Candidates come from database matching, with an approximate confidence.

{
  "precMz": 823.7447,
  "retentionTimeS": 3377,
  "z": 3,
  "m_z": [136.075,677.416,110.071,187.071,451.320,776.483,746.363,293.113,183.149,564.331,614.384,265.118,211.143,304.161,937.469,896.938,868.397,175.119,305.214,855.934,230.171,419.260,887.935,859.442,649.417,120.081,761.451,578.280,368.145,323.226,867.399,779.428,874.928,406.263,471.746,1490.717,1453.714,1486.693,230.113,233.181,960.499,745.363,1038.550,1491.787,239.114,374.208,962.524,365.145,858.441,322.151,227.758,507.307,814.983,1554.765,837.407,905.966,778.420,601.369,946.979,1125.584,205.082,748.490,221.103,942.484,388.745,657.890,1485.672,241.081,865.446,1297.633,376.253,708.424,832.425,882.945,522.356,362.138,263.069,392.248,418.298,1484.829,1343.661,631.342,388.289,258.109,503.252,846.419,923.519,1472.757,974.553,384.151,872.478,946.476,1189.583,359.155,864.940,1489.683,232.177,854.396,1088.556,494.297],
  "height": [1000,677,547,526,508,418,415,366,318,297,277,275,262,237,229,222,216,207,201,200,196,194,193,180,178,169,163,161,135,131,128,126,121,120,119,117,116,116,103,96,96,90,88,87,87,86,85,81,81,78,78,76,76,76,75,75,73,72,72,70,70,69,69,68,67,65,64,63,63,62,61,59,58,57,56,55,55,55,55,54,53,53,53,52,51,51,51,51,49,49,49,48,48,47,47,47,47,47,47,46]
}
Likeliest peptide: (tmtpro)-TTGIVM(ox)DSGDGVTHTVPIYEG
Probability correct: 0.99
Mods: a TMTpro tag on the N-terminus and oxidation on M6
Molecular formula: C100[13C]7H170N24[15N]2O38S
Matched intensity: 43%
Peak annotations: imm H (110.07), imm Y (136.08), y2-H2O (187.07), y2 (205.08), intact tag (305.21), int(VM(ox)D) (362.14), y3 (368.15), int(PIY) (374.21), b1 (406.26), int(PIYE) (503.25), b2 (507.31), b3 (564.33), y5 (578.28), a4 (649.42), b4 (677.42), a5 (748.49), b5 (776.48), b14-H2O²⁺ (837.41), b14²⁺ (846.42), b15-H2O²⁺ (887.94), b15²⁺ (896.94), b6 (923.52), b16-H2O²⁺ (937.47), b16²⁺ (946.48), b16²⁺ 13C (946.98), b7-CH4SO (974.55), b7 (1038.55), b8 (1125.58), b10 (1297.63), b12 (1453.71), b13 (1554.77)

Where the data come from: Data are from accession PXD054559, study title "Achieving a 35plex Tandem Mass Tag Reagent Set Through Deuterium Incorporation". The sample was obtained from Homo sapiens. Sample details: material: cells. The protein sample was treated with trypsin for digestion. MS2 fragmentation method: HCD.